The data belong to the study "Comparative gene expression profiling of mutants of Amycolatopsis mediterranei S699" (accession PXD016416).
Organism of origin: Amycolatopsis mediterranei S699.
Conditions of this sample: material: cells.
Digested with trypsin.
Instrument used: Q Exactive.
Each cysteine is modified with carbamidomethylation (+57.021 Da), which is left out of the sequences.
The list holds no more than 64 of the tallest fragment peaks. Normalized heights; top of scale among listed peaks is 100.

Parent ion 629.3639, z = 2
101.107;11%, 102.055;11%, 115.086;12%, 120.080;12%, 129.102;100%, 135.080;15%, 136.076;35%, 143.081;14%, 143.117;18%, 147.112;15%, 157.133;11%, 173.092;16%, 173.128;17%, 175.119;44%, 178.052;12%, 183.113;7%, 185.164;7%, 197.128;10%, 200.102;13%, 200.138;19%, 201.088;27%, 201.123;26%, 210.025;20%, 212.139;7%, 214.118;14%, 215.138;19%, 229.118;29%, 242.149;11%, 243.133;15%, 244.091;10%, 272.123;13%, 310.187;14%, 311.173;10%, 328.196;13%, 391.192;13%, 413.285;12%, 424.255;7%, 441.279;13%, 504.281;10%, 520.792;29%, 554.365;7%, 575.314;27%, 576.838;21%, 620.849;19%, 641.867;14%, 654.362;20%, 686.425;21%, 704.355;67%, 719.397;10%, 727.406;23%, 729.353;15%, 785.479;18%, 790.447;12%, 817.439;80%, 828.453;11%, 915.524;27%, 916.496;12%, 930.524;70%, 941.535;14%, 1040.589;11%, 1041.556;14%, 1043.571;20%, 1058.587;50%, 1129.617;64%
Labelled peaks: 175.119 y1 | 391.192 y3 | 504.281 y4 | 575.314 y5 | 704.355 y6 | 817.439 y7 | 930.524 y8 | 1058.587 y9 | 1129.617 y10 | 200.138 b2 | 328.196 b3 | 441.279 b4 | 554.365 b5 | 1041.556 y9-17 | 520.792 y9-18(2+) | 183.113 b2-17 | 310.187 b3-18 | 311.173 b3-17 | 424.255 b4-17 | 101.107 a1 | 413.285 a4 | 620.849 parent-17(2+) | 173.092 internal EA-28 | 173.128 internal LS-28 | 200.102 internal AQ | 201.088 internal EA | 201.123 internal LS | 215.138 internal IE-28 | 242.149 internal QL | 243.133 internal IE | 102.055 imm E
Call: KAQLIEALSER - firm
Monoisotopic mass: 1256.7089 Da | Mass error: +3.5 ppm | Matched intensity: 56% | Bond coverage: 9 of 10 | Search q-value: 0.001 | Neutral mass: 1256.713 Da